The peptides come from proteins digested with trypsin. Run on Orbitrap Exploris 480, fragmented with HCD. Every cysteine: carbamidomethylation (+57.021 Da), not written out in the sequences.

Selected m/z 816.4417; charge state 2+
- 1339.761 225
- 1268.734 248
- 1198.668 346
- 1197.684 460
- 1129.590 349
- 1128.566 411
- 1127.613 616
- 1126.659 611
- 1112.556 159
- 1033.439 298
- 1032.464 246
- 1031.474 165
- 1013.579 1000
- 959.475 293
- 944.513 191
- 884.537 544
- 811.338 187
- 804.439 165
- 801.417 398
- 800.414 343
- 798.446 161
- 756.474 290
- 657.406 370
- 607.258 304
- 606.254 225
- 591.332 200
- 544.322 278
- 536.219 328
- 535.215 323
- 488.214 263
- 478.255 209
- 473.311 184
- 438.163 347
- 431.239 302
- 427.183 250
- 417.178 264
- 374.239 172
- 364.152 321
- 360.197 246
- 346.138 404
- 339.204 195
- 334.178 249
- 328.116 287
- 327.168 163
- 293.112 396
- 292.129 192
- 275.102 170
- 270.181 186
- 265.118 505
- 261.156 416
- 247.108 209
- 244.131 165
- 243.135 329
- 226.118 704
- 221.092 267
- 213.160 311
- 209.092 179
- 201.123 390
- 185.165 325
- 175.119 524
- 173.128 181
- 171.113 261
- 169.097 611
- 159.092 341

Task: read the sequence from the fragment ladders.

Precursor m/z 816.4417, charge 2+, neutral mass 1630.869 Da.

We read the y series from the C-terminus, starting from water plus a proton (19.018):
y1 175.119: +156.101 = R
y3 360.197: +185.078 = a mass that would fit A + N, or G + Q
y4 431.239: +71.042 = A
y5 544.322: +113.083 = L/I
y6 657.406: +113.084 = L/I
y7 756.474: +99.068 = V
y8 884.537: +128.063 = Q
y9 1013.579: +129.042 = E
y10 1126.659: +113.080 = L/I
y11 1197.684: +71.025 = A
y12 1268.734: +71.050 = A
y13 1339.761: +71.027 = A
Going from the last y ion to the whole peptide (MH+): 292.12 = a mass that would fit E + Y

The b ions, taken from the N-terminus, build up from a proton (1.007):
b2 293.112: +292.105 = a mass that would fit E + Y
b3 364.152: +71.040 = A

So far the sequence reads <292.105>AAALEQVLLA<185.078>R, with masses in place of the unread parts. L is written for L/I.

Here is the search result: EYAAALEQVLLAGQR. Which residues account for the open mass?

292.105: EY, 292.106 by calculation
185.078: GQ, 185.080 by calculation
The peptide's calculated mass is 1630.868 Da.

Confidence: firm, 99%
Annotated peaks:
y_1 175.119
y_3 360.197
y_4 431.239
y_5 544.322
y_6 657.406
y_7 756.474
y_8 884.537
y_9 1013.579
y_10 1126.659
y_11 1197.684
y_12 1268.734
y_13 1339.761
b_2 293.112
b_3 364.152
b_2-H2O 275.102
b_3-H2O 346.138
b_4-H2O 417.178
b_5-H2O 488.214
a_2 265.118